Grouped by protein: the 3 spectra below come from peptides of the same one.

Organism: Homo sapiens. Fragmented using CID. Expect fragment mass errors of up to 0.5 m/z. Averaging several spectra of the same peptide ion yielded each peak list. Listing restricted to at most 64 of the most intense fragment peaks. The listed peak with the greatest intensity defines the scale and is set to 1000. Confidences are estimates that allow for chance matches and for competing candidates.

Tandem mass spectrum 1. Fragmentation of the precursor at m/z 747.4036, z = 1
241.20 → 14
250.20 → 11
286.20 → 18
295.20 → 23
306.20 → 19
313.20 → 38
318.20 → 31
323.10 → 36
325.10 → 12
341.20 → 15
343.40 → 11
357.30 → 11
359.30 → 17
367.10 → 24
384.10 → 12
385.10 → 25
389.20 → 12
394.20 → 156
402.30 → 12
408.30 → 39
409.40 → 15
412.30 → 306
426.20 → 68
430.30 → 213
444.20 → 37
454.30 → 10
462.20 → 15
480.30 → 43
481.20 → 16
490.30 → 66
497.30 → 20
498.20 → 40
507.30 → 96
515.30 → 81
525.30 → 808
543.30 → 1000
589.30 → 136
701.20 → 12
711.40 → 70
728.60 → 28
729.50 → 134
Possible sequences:
#1 SAVTALW, probability 99%
Annotation:
490.30 → y4
589.30 → y5
430.30 → b5
543.30 → b6
412.30 → b5-H2O
525.30 → b6-H2O
515.30 → a6
729.50 → precursor-H2O

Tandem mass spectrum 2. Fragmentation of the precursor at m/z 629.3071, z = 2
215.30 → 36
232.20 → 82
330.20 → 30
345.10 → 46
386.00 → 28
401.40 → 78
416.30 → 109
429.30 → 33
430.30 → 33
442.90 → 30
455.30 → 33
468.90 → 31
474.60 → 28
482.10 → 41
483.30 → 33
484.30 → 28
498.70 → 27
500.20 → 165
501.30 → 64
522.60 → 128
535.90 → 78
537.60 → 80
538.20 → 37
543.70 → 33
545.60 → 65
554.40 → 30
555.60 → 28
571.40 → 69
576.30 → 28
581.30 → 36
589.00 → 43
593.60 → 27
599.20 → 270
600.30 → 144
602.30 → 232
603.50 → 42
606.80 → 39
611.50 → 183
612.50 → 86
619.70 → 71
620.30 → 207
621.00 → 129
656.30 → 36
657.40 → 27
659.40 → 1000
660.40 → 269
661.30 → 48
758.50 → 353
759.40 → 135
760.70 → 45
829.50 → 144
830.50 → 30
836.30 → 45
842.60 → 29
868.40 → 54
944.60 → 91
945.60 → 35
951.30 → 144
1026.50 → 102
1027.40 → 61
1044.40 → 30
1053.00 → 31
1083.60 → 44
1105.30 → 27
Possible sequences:
#1 [Acetyl]-NVDEVGGEALGR, probability 99%
Annotation:
232.20 → y2
416.30 → y4
602.30 → y6
659.40 → y7
330.20 → y7^2
758.50 → y8
500.20 → b4
599.20 → b5
656.30 → b6
1026.50 → b10
581.30 → b5-H2O
571.40 → a5
620.30 → precursor-H2O^2
501.30 → b4+i
660.40 → y7+i
759.40 → y8+i
1027.40 → b10+i

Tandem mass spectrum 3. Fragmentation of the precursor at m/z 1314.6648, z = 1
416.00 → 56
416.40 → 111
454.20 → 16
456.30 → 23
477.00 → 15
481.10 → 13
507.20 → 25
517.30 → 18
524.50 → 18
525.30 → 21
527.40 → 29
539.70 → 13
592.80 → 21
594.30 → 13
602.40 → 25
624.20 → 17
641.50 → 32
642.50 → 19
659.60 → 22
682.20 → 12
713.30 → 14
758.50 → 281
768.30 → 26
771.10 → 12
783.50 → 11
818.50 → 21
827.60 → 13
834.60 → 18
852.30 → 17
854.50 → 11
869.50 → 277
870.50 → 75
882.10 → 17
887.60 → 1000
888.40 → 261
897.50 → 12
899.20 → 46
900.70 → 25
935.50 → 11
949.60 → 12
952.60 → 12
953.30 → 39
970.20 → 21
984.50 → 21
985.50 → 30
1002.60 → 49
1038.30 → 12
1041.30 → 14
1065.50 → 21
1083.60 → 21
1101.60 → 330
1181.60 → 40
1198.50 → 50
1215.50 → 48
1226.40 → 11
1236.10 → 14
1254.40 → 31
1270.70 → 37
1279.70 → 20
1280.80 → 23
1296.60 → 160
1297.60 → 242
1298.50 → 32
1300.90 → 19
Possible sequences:
#1 VNVDEVGGEALGR, probability 99%
Annotation:
416.40 → y4
602.40 → y6
758.50 → y8
887.60 → y9
1002.60 → y10
1101.60 → y11
869.50 → y9-H2O
1296.60 → precursor-H2O
1297.60 → precursor-NH3
870.50 → y9-H2O+i
888.40 → y9+i

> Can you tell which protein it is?
Hemoglobin subunit beta (HBB, P68871).

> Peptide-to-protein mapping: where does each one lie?
SAVTALW (10-16), VNVDEVGGEALGR (19-31), NVDEVGGEALGR (20-31).

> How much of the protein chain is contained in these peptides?
A total of 20 of 147 residues (14%).